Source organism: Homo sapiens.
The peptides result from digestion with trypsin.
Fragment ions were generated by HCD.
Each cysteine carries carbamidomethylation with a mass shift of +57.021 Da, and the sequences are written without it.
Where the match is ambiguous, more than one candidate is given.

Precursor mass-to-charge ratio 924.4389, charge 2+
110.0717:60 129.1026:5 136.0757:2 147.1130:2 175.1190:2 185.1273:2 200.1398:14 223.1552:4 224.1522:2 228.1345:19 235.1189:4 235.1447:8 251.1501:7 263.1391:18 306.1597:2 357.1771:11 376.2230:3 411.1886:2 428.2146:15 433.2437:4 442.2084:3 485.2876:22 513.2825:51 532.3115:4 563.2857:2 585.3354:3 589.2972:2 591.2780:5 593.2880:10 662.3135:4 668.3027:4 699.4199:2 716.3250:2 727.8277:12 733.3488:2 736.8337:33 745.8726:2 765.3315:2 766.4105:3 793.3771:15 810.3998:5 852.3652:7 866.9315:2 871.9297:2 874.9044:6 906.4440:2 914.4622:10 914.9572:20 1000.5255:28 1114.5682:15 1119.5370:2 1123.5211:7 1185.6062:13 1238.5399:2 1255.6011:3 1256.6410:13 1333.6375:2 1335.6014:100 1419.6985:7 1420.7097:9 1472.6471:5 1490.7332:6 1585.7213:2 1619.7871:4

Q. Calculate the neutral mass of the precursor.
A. Multiplying (m/z − 1.00728) by 2 gives a neutral mass of 1846.863 Da.

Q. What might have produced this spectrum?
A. VYIHPDSLASGDTWMR (99%)

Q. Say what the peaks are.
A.
m/z 1335.6014: y12
m/z 110.0717: immonium H
m/z 513.2825: b4
m/z 736.8337: y13^2
m/z 485.2876: a4
m/z 263.1391: b2
m/z 793.3771: y14^2
m/z 727.8277: y13-18^2
m/z 593.2880: y4
m/z 235.1447: a2
m/z 1123.5211: y10
m/z 251.1501: int(IH)
m/z 852.3652: y7
m/z 874.9044: y15^2
m/z 1472.6471: y13
m/z 223.1552: int(IH-28)
m/z 668.3027: y12^2
m/z 235.1189: int(HP)
m/z 1255.6011: b12
m/z 376.2230: b3
m/z 175.1190: y1
m/z 136.0757: immonium Y
m/z 185.1273: int(LA)
m/z 765.3315: y6
m/z 1238.5399: y11
m/z 306.1597: y2